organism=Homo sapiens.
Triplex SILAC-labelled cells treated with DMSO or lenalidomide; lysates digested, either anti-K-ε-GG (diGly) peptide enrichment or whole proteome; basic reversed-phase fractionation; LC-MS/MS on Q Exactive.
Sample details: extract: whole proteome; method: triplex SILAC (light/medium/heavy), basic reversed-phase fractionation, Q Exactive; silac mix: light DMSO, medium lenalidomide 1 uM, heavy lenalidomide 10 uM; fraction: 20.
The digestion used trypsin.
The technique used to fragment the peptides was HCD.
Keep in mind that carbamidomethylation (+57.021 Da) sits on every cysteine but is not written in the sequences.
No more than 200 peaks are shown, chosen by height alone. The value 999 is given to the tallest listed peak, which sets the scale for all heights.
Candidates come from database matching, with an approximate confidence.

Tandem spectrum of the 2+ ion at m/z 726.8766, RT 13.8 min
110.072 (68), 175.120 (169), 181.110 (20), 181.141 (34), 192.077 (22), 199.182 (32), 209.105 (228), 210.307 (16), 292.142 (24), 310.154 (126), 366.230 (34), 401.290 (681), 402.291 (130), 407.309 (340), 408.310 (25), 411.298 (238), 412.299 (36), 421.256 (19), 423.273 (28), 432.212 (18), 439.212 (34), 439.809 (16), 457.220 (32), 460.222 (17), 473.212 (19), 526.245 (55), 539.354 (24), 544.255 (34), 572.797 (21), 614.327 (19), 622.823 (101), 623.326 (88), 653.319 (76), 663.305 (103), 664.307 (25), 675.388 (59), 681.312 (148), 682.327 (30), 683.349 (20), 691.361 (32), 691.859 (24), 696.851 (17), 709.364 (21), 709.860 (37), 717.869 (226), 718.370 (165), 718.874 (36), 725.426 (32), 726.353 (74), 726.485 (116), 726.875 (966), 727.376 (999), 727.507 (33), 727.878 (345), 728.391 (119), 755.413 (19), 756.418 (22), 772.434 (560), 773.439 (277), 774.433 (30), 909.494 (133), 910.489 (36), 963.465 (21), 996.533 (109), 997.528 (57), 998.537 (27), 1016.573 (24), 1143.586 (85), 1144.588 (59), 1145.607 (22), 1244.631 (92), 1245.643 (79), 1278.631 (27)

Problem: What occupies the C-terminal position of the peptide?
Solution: R, arginine.

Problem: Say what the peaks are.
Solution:
175.120	y1 +R
675.388	y6
772.434	y7 +P
909.494	y8 +H
996.533	y9 +S
1143.586	y10 +F
1244.631	y11 +T
622.823	y11²⁺
691.361	y12²⁺ +H
209.105	b2 +AH
310.154	b3 +T
457.220	b4 +F
544.255	b5 +S
681.312	b6 +H
1278.631	b12
755.413	y7-NH3
292.142	b3-H2O
439.212	b4-H2O
526.245	b5-H2O
663.305	b6-H2O
181.110	a2
653.319	a6
717.869	prec-H2O²⁺
726.875	prec²⁺
110.072	Imm-H
623.326	y11²⁺ 13C
664.307	b6-H2O 13C
691.859	y12²⁺ 13C
718.370	prec-H2O²⁺ 13C
718.874	prec-H2O²⁺ 13C2
727.376	prec²⁺ 13C
727.878	prec²⁺ 13C2
773.439	y7 13C
997.528	y9 13C
998.537	y9 13C2
1144.588	y10 13C
1245.643	y11 13C

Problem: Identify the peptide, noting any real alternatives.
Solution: {"AHTFSHPPSSTKR": "confident"}

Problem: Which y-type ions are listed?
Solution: y1, y6, y7, y8, y9, y10, y11 and y12.